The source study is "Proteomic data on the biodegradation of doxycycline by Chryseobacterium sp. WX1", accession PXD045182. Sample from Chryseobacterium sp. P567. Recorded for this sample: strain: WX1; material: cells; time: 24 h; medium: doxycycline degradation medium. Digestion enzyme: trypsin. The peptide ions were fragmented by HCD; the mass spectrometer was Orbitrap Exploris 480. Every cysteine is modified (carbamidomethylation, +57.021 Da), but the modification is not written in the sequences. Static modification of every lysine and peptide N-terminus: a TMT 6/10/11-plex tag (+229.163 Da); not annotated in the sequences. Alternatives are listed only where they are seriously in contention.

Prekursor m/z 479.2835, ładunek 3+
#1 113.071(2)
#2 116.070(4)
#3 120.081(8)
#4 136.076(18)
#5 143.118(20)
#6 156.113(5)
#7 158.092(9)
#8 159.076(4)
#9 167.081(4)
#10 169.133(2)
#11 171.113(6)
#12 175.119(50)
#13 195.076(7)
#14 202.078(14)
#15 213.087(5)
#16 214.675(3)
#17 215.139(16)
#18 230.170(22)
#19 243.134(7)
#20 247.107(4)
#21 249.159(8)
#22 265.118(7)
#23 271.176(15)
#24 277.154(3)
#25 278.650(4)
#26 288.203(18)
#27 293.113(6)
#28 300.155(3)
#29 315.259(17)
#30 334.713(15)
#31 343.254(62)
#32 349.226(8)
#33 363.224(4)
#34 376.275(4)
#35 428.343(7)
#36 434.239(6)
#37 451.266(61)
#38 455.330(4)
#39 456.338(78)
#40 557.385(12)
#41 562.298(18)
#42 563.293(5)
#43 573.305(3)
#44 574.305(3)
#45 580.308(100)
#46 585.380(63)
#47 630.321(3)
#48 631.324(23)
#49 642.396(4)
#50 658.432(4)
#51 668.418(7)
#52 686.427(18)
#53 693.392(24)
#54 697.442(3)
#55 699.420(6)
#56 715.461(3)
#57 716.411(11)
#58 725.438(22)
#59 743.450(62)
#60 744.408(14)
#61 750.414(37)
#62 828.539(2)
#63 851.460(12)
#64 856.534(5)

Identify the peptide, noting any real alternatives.
IIETGLEYLR, almost certain, 99%

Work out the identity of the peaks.
136.08,imm(Y)
143.12,internal GL-CO
158.09,y1-NH3
159.08,internal TG
171.11,internal GL
175.12,y1
215.14,internal IE-CO
230.17,cleaved tag
243.13,internal IE
249.16,internal YL-CO
265.12,internal EY-CO
271.18,y2-NH3
277.15,internal YL
288.20,y2
293.11,internal EY
300.16,internal GLE
315.26,a1
343.25,b1
428.34,a2
434.24,y3-NH3
451.27,y3
456.34,b2
557.39,a3
562.30,y4-H2O
580.31,y4
585.38,b3
658.43,a4
668.42,b4-H2O
686.43,b4
693.39,y5
725.44,b5-H2O
743.45,b5
750.41,y6
828.54,a6
851.46,y7
856.53,b6

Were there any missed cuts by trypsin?
None.

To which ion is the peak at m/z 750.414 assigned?
The identity of the m/z 750.414 peak is y6: the last 6 residues (GLEYLR), charge 1+.

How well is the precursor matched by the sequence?
We calculate m/z 479.2834, so the error is +0.1 ppm.

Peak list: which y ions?
y1, y2, y3, y4, y5, y6 and y7.